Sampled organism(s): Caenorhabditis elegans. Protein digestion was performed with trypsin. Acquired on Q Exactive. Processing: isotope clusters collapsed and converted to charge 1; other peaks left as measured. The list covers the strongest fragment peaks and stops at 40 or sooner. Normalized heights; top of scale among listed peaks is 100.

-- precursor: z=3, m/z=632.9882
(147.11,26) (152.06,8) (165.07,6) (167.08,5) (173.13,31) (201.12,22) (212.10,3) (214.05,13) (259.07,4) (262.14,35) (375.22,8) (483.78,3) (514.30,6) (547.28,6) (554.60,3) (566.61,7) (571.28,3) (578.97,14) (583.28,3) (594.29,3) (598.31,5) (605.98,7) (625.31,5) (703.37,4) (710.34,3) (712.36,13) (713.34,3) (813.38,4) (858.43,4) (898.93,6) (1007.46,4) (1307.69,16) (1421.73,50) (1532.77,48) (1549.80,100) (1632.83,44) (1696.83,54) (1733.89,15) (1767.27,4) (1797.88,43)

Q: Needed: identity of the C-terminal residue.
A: Lysine (K).

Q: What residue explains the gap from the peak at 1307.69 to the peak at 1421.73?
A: Gap of 114.04 observed, consistent with residue mass 114.04 for asparagine (N).

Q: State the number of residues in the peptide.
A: Peptide length = 16 residues.

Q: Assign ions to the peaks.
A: 147.11 -> y1, 173.13 -> a2, 201.12 -> b2, 262.14 -> y2, 375.22 -> y3, 1307.69 -> y11, 1421.73 -> y12, 1532.77 -> y13-NH3, 1549.80 -> y13, 1632.83 -> y14-CH4SO, 1696.83 -> y14, 1733.89 -> y15-CH4SO, 1797.88 -> y15

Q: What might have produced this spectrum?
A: VTM(+15.99)QNLNDRLASYLDK
Match confidence: confident

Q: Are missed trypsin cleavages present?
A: Missed cleavages: 1; C-terminal to R9.

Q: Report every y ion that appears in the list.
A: y1, y2, y3, y11, y12, y13, y14 and y15.

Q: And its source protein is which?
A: Keratin, type I cytoskeletal 14 (KRT14, P02533, Homo sapiens), residues 117 to 132 (other genes whose proteins hold it: 2).